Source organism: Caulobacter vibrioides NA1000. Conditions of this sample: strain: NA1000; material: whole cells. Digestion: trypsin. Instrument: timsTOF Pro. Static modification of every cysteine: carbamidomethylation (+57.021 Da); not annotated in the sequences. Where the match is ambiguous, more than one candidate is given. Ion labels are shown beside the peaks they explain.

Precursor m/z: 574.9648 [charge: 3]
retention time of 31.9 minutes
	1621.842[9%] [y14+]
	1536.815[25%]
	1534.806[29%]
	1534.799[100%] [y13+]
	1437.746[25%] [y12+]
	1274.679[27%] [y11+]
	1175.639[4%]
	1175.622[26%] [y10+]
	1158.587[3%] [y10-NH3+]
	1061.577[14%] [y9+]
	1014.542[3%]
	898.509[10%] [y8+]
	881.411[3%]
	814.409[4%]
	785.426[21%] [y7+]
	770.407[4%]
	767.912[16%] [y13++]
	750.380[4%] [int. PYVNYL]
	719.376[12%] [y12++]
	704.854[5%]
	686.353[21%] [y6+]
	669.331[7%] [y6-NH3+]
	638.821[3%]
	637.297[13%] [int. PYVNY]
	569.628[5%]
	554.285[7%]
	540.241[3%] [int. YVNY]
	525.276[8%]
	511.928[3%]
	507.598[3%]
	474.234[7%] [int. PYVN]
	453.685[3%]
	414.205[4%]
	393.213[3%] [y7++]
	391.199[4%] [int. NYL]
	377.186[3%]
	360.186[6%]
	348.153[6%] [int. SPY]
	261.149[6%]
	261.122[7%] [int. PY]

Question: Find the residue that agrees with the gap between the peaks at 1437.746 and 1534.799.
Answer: The match is proline (P): gap 97.053, residue mass 97.053.

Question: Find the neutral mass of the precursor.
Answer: 1721.873 Da, from (m/z − 1.00728) × 3.

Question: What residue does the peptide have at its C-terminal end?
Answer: Lysine [K].

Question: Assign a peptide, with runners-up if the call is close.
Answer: TSPYVNYLVGRPDNK
Chance of being right: 0.99

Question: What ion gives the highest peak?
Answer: m/z 1534.799, ion y13+, the last 13 residues (PYVNYLVGRPDNK), charge 1+.

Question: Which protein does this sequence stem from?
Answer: Lipoprotein (CCNA_02747, A0A0H3CD03), residues 223 to 237.